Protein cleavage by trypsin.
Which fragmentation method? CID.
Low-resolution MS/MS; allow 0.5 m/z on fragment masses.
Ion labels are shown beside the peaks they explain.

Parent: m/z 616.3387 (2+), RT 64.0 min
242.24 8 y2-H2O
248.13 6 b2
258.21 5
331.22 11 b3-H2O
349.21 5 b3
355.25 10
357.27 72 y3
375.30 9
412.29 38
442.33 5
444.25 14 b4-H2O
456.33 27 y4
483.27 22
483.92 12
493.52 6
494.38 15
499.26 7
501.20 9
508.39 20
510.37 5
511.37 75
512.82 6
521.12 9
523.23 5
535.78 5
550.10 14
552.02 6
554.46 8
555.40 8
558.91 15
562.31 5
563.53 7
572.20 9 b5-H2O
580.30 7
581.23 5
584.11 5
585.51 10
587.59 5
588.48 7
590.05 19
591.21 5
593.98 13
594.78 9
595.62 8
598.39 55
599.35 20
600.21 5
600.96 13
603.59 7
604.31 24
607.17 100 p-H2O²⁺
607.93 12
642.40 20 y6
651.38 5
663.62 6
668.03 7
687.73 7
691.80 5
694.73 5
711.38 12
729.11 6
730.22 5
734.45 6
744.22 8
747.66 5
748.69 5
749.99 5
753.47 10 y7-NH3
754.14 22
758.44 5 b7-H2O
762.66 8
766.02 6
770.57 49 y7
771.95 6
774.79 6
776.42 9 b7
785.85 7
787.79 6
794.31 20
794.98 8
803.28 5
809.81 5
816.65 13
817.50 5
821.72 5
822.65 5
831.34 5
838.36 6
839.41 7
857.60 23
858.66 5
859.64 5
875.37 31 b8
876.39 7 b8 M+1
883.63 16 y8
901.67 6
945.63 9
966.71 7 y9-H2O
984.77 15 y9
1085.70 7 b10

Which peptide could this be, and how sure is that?
C[Carbamidomethyl]STIQSVVPLK
Certainty: very strong, 99%
Lower-ranked matches: n/a

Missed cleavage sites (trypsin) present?
None were missed.

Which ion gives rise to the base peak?
The signal at m/z 607.17 is annotated p-H2O²⁺: the whole peptide after loss of water.

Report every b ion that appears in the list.
b2, b3, b7, b8 and b10.